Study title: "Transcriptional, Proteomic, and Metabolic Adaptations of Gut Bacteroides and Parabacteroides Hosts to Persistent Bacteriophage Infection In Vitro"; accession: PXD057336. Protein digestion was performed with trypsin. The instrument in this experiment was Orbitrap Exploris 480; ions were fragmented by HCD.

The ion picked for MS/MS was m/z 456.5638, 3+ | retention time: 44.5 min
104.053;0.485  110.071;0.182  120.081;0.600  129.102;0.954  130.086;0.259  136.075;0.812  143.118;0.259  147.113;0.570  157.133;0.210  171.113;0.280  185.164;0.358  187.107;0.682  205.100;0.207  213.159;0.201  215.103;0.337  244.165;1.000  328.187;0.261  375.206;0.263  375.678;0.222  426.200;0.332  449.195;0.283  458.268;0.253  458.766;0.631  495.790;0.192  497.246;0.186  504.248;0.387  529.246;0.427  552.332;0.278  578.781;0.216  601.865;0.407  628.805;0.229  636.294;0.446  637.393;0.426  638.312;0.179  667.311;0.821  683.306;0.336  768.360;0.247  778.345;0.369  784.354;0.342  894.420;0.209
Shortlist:
  MLIIM[Oxidation]T[Dehydrated]YEMPK - 0.65
  M[Oxidation]LIIMT[Dehydrated]YEMPK - 0.05
The peaks do not settle the modification site.
Matched peaks under the best match: 104.053 = imm. M, 129.102 = y1-H2O, 130.086 = y1-NH3, 136.075 = imm. Y, 147.113 = y1, 244.165 = y2, 375.206 = y3, 375.678 = y6 2+, 449.195 = y7 2+, 504.248 = y4, 667.311 = y5